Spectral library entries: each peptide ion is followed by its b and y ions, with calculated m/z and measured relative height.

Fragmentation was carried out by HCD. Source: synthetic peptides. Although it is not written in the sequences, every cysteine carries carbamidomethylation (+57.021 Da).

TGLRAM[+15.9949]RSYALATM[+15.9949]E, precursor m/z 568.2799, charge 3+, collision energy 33
148.0604	50	y1
295.0958	37	y2
396.1435	10	y3
401.7213	3	b7^2
445.2373	1	b8^2
526.7689	3	b9^2
562.2875	49	b10^2
618.8295	82	b11^2
646.3341	3	b6
654.3481	100	b12^2
704.8719	78	b13^2
778.3896	21	b14^2

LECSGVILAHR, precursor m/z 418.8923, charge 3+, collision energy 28
175.1190	49	y1
243.1339	26	b2
248.6532	8	y4^2
305.1952	9	y5^2
312.1779	20	y2
383.2150	78	y3
426.7561	17	y8^2
496.2990	100	y4
506.7715	47	y9^2
547.2181	8	b5
571.2928	21	y10^2
609.3831	63	y5
646.2865	19	b6
708.4515	16	y6
759.3705	7	b7
765.4730	24	y7
852.5050	23	y8

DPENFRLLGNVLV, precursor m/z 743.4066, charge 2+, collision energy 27
118.0863	2	y1
213.0870	4	b2
231.1703	42	y2
330.2387	3	y3
342.1296	6	b3
456.1725	4	b4
493.2587	4	b8^2
521.7695	6	b9^2
578.7909	100	b10^2
603.2409	3	b5
628.3251	100	b11^2
684.8671	14	b12^2
685.8932	1	y12^2
759.3420	3	b6
872.4261	5	b7
883.5724	3	y8
985.5101	18	b8
1030.6407	3	y9
1042.5316	6	b9
1144.6837	3	y10
1156.5746	29	b10
1255.6429	42	b11
1273.7263	1	y11
1368.7271	3	b12

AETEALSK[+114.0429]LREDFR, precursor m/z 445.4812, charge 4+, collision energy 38
175.1190	45	y1
201.0870	33	b2
302.1347	20	b3
322.1874	97	y2
361.6826	6	y5^2
418.2247	19	y6^2
431.1772	6	b4
437.2143	10	y3
539.2936	21	y7^2
566.2569	12	y4
582.8096	100	y8^2
639.3517	45	y9^2
674.8702	88	y10^2

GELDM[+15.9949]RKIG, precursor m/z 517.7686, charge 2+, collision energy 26
187.0713	40	b2
189.1234	12	y2
300.1554	11	b3
310.6811	12	y5^2
317.2183	3	y3
368.1945	8	y6^2
415.1823	8	b4
423.7105	18	b7^2
424.7366	81	y7^2
473.3195	7	y4
480.2526	100	b8^2
489.2579	14	y8^2
562.2177	2	b5
620.3549	26	y5
735.3818	38	y6
846.4138	21	b7
848.4658	23	y7

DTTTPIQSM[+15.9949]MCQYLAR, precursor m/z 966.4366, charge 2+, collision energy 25
175.1190	3	y1
246.1561	9	y2
359.2401	6	y3
419.1772	8	b4
522.3035	6	y4
629.3141	3	b6
652.2832	3	y10^2
757.3516	100	y12^2
807.8755	19	y13^2
810.3927	3	y6
858.3993	6	y14^2
1088.4686	10	y8
1175.5006	27	y9
1303.5592	20	y10
1513.6960	27	y12

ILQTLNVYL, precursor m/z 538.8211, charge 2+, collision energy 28
132.1019	90	y1
227.1754	21	b2
295.1652	100	y2
355.2340	15	b3
456.2816	15	b4
569.3657	15	b5
683.4086	50	b6
782.4771	81	b7
945.5404	12	b8

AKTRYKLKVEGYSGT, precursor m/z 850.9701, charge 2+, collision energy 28
264.1190	10	y3
457.2881	7	b4
484.2038	6	y5
609.3719	29	b10^2
613.2464	15	y6
637.8826	20	b11^2
712.3148	17	y7
719.4142	100	b12^2
748.4464	22	b6
751.4041	9	y13^2
762.9303	72	b13^2
791.4410	49	b14^2
840.4098	15	y8
861.5305	25	b7
953.4938	9	y9
989.6255	39	b8
1088.6938	34	b9
1217.7365	28	b10

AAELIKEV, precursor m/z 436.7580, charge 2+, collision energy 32
118.0863	17	y1
143.0815	86	b2
244.6576	2	y4^2
247.1288	5	y2
272.1241	39	b3
301.1996	2	y5^2
375.2238	100	y3
385.2082	15	b4
488.3079	33	y4
498.2922	4	b5
601.3920	20	y5
730.4345	18	y6
755.4298	6	b7
801.4716	5	y7

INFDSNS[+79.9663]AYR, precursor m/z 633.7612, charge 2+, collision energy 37
175.1190	71	y1
228.1343	100	b2
338.1823	34	y2
375.2027	5	b3
409.2194	40	y3
576.2178	5	y4
777.2927	52	y6
892.3196	27	y7
1039.3881	31	y8
1153.4310	5	y9

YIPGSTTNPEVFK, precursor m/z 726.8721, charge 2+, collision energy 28
147.1128	2	y1
277.1547	4	b2
294.1812	4	y2
393.2496	1	y3
588.7984	100	y11^2
619.3450	6	y5
645.3405	1	y12^2
733.3879	2	y6
834.4356	3	y7
935.4833	2	y8
1022.5153	4	y9
1079.5367	6	y10
1176.5895	14	y11

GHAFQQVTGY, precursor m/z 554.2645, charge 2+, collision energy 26
182.0812	77	y1
195.0876	10	b2
239.1026	100	y2
266.1248	9	b3
271.1295	3	b5^2
335.1588	12	b6^2
340.1503	72	y3
384.6930	11	b7^2
413.1932	8	b4
435.2169	22	b8^2
439.2187	6	y4
463.7276	4	b9^2
541.2518	14	b5
567.2773	4	y5
669.3104	25	b6
768.3787	44	b7
869.4265	20	b8
926.4479	8	b9